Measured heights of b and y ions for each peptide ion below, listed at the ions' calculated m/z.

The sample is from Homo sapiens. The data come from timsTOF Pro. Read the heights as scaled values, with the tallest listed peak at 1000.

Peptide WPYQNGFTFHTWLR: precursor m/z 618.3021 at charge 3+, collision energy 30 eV
    447.2027=96 b_3+
    575.2612=1000 b_4+
    746.3256=500 b_6+
    893.3940=88 b_7+
    960.5050=193 y_7+
    1107.5735=96 y_8+

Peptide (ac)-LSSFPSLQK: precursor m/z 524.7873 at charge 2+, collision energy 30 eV
    243.1339=365 b_2+
    275.1714=484 y_2+
    330.1660=452 b_3+
    388.2554=444 y_3+
    475.2875=1000 y_4+
    477.2344=222 b_4+
    574.2871=278 b_5+
    661.3192=373 b_6+
    774.4033=254 b_7+

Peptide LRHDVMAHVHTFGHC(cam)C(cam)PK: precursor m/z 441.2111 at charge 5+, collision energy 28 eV
    244.1656=220 y_2+
    261.6428=796 b_4++
    270.1924=441 b_2+
    282.6171=737 y_4++
    351.1465=390 y_5++
    404.1962=305 y_3+
    407.2514=407 b_3+
    453.1915=229 y_7++
    480.7452=746 b_8++
    522.2783=924 b_4+
    530.2795=305 b_9++
    564.2269=704 y_4+
    621.3467=331 b_5+
    690.3084=517 y_11++
    701.2858=237 y_5+
    751.3777=237 b_13++
    752.3872=195 b_6+
    758.3073=220 y_6+
    823.4243=1000 b_7+
    960.4832=331 b_8+
    1006.4233=85 y_8+
    1059.5516=93 b_9+
    1143.4823=186 y_9+
    1242.5507=178 y_10+